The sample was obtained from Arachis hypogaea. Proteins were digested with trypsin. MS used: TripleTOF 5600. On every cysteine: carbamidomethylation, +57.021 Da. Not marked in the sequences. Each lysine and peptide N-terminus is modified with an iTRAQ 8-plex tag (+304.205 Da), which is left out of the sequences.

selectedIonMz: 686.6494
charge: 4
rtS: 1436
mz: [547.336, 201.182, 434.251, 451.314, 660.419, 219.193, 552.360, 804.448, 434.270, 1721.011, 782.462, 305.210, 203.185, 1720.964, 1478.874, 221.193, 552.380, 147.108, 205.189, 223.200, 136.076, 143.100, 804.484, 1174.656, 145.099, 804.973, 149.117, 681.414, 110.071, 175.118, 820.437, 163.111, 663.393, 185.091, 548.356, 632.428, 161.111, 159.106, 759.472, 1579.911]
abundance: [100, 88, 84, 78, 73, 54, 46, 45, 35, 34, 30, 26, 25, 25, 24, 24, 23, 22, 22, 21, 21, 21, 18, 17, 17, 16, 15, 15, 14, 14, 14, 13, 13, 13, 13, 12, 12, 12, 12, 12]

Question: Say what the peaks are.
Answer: 451.314 [y1] | 552.360 [y2] | 681.414 [y3] | 782.462 [y4] | 434.251 [b1] | 547.336 [b2] | 660.419 [b3] | 1478.874 [b8] | 804.448 [b9^2] | 1721.011 [b10] | 663.393 [y3-H2O] | 632.428 [a3] | 305.210 [intact tag]

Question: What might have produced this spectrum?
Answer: ELIVGKDDELLQTETK, probability 0.99

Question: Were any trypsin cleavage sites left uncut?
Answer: Yes, 1; the enzyme did not cut after K6.